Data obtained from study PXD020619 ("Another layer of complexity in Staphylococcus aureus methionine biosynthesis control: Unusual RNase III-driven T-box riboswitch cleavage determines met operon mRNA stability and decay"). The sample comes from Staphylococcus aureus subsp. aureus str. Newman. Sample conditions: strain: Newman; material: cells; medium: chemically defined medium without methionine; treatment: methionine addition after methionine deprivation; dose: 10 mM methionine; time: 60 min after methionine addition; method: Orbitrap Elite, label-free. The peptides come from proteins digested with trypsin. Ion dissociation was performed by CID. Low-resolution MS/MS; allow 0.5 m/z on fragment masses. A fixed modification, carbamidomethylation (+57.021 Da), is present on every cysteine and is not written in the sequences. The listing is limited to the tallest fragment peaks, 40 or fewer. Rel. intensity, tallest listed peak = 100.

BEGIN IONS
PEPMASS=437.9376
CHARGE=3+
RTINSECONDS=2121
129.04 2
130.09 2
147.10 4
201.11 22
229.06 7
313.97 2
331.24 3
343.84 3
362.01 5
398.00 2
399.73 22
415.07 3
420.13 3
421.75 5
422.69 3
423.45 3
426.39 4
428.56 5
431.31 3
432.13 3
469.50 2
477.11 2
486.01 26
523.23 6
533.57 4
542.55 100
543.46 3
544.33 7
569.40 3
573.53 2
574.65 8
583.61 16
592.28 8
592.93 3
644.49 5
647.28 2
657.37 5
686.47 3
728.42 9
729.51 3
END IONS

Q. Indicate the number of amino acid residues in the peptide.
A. 11 residues.

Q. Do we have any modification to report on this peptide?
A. Modifications to report: none.

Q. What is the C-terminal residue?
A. Lysine (K).

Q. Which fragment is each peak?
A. 129.04 y1-H2O | 147.10 y1 | 201.11 a2 | 229.06 b2 | 343.84 y6 2+ | 399.73 y10 3+ | 421.75 y7 2+ | 486.01 y8 2+ | 542.55 y9 2+ | 583.61 b10 2+ | 686.47 y6

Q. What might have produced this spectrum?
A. DILKRPVITEK, probability 0.99